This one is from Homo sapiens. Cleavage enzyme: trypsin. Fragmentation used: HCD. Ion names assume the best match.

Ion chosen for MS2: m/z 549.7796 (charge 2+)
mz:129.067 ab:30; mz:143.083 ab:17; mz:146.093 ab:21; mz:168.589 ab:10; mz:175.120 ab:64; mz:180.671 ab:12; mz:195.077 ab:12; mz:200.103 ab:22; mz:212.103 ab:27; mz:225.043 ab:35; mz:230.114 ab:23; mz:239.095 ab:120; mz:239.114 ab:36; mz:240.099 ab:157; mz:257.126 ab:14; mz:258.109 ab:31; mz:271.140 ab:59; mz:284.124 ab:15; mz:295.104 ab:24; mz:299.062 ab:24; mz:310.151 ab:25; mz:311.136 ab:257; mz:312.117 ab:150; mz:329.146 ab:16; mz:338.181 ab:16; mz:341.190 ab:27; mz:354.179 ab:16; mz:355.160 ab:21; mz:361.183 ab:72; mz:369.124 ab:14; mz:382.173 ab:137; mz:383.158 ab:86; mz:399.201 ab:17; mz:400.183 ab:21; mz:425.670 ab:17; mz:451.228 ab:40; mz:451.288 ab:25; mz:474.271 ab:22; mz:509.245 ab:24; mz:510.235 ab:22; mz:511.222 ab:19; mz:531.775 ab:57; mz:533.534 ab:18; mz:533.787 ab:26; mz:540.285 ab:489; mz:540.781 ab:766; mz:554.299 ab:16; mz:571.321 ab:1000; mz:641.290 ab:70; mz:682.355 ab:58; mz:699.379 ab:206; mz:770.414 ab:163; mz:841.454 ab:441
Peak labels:
143.083  int. AA
175.120  y(1)
200.103  int. AQ
230.114  a(2)
240.099  b(2)-H2O
258.109  b(2)
271.140  int. AAQ
311.136  b(3)-H2O
312.117  b(3)-NH3
329.146  b(3)
341.190  y(6)-H2O^2
361.183  y(3)
382.173  b(4)-H2O
383.158  b(4)-NH3
400.183  b(4)
474.271  y(4)
510.235  b(5)-H2O
540.781  p-H2O^2
554.299  y(5)-NH3
571.321  y(5)
682.355  y(6)-NH3
699.379  y(6)
770.414  y(7)
841.454  y(8)
Best hit: QQ[Deamidated]AAQPLGER
Confidence in the match: 0.95
Theoretical neutral mass: 1097.5465 Da; Explained intensity: 75%; Cleavages seen: 7 of 9; Protein's organism: Homo sapiens